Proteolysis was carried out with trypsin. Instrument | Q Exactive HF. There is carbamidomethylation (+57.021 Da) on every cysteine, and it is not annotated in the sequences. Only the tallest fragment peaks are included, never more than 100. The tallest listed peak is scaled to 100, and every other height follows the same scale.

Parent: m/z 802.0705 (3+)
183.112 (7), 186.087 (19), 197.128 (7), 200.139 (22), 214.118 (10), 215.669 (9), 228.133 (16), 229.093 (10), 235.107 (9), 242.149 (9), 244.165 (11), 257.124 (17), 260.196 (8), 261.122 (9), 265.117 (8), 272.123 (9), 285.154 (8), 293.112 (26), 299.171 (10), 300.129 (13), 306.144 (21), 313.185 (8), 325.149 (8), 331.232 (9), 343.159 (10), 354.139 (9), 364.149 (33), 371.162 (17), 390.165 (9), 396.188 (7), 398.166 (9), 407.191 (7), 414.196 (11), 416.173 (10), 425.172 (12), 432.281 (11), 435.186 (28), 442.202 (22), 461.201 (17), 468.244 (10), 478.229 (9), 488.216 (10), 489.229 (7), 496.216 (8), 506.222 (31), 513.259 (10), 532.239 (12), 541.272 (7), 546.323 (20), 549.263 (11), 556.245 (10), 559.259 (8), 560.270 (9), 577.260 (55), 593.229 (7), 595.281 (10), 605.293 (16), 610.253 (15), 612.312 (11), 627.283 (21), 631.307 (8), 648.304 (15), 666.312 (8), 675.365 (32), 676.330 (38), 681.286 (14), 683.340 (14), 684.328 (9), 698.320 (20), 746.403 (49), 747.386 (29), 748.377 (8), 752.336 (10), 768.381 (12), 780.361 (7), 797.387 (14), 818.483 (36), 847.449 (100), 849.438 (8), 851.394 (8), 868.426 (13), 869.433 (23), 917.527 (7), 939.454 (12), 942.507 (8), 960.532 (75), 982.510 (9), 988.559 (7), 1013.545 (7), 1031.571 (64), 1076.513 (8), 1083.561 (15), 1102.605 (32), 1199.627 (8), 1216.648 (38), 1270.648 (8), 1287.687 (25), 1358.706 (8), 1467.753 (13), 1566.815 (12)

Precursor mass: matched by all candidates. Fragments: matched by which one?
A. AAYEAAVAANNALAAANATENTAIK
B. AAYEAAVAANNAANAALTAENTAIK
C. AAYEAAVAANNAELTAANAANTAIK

Which one? B, AAYEAAVAANNAANAALTAENTAIK.

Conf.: 0.90
Peak identities:
260.20 → y2
331.23 → y3
432.28 → y4
546.32 → y5
675.37 → y6
746.40 → y7
847.45 → y8
960.53 → y9
1031.57 → y10
1102.61 → y11
1216.65 → y12
1287.69 → y13
306.14 → b3
435.19 → b4
506.22 → b5
577.26 → b6
676.33 → b7
1199.63 → y12-NH3
1270.65 → y13-NH3
488.22 → b5-H2O
407.19 → a4
478.23 → a5
549.26 → a6
186.09 → internal AN
229.09 → internal NN
235.11 → internal AY
242.15 → internal AAV
257.12 → internal AAN
265.12 → internal YE-CO
272.12 → internal EAA
293.11 → internal YE
300.13 → internal ANN
313.19 → internal AAVA
364.15 → internal AYE
416.17 → internal TAEN
Apparently also in the isolation window: LYKDSEATVSLLTITSNVAYSK, charge 3, m/z 801.76; its peaks: y4 468.24, y7 768.38, y8 869.43, y9 982.51, y10 1083.56